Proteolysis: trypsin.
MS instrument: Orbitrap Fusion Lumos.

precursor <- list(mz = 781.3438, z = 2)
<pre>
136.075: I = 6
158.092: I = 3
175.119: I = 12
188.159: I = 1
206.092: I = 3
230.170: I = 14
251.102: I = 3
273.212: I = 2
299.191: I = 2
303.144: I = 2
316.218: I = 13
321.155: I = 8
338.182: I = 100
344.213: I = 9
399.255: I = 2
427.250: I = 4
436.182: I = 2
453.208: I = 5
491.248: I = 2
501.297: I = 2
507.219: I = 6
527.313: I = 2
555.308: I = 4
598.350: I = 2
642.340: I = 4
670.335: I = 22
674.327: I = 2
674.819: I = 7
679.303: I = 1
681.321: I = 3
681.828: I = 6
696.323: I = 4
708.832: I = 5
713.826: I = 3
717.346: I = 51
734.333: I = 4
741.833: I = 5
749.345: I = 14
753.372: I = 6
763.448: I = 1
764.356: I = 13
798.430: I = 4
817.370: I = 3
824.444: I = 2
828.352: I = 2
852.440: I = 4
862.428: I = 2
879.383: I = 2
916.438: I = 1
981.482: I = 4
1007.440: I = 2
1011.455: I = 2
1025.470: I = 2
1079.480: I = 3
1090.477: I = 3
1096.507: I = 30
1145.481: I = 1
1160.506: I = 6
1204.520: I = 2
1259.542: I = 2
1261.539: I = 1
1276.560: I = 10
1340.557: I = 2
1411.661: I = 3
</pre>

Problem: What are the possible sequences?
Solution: [+229.1629]-NM[+15.9949]QDM[+15.9949]VEDYR, confident

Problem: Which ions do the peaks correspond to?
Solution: 338.182 is y2+, 670.335 is b4-CH4SO+, 749.345 is parent-CH4SO++, 230.170 is tag ion, 764.356 is y6-CH4SO+, 316.218 is a1+, 175.119 is y1+, 344.213 is b1+, 321.155 is y2-NH3+, 136.075 is immonium Y, 1160.506 is b8-CH4SO+, 453.208 is y3+, 734.333 is b4+, 555.308 is b3-CH4SO+, 427.250 is b2-CH4SO+, 158.092 is y1-NH3+, 817.370 is b5-CH4SO+, 681.321 is y5+, 1007.440 is y8-CH4SO+, 491.248 is b2+, 436.182 is y3-NH3+, 879.383 is y7-CH4SO+, 828.352 is y6+, 916.438 is b6-CH4SO+